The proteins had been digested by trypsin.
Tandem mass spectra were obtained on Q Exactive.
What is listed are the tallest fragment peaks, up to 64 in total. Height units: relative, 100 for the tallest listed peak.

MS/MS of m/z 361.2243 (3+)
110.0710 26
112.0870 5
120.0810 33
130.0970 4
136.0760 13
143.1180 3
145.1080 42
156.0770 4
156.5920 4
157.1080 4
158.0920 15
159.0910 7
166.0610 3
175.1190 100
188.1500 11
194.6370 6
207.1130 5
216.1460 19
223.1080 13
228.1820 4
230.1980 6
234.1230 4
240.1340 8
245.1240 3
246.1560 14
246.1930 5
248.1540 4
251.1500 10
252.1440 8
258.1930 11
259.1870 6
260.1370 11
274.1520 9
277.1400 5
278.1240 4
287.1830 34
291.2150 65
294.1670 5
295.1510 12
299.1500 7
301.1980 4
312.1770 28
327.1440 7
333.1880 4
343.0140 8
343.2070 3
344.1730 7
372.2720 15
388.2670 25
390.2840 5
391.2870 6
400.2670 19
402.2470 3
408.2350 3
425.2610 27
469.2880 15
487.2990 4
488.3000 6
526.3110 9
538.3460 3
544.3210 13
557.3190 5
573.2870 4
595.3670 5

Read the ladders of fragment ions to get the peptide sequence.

Neutral precursor mass: 1080.651 Da, from m/z 361.2243 at charge 3+.

From the C-terminus, the y series, with water plus one proton (19.018) as its origin:
y1 175.1190: +156.1012 = R
y2 312.1770: +137.0580 = H
y3 425.2610: +113.0840 = L/I
y4 538.3460: +113.0850 = L/I
y5 595.3670: +57.0210 = G
End of the y ladder to MH+: 486.29 = possibly R + W, after taking off the terminal +144.10

b ladder, read from the N-terminal end, beginning with a proton (1.007):
b1 216.1460: +215.1387 = A with the terminal +144.10
b2 287.1830: +71.0370 = A
b3 400.2670: +113.0840 = L/I
b4 487.2990: +87.0320 = S
b5 544.3210: +57.0220 = G

Match = [iTRAQ4plex]-AALSGLLHR, mass (calc.) = 1080.653 Da. Telling L from I takes more than these masses.

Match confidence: secure
Peak annotations:
175.1190	y1
312.1770	y2
156.5920	y2^2
425.2610	y3
538.3460	y4
595.3670	y5
216.1460	b1
287.1830	b2
400.2670	b3
487.2990	b4
544.3210	b5
157.1080	y1-H2O
158.0920	y1-NH3
294.1670	y2-H2O
295.1510	y2-NH3
408.2350	y3-NH3
333.1880	y6-NH3^2
469.2880	b4-H2O
526.3110	b5-H2O
188.1500	a1
259.1870	a2
372.2720	a3
251.1500	internal LH
110.0710	H immonium
112.0870	R-NH3 immonium
145.1080	cleaved tag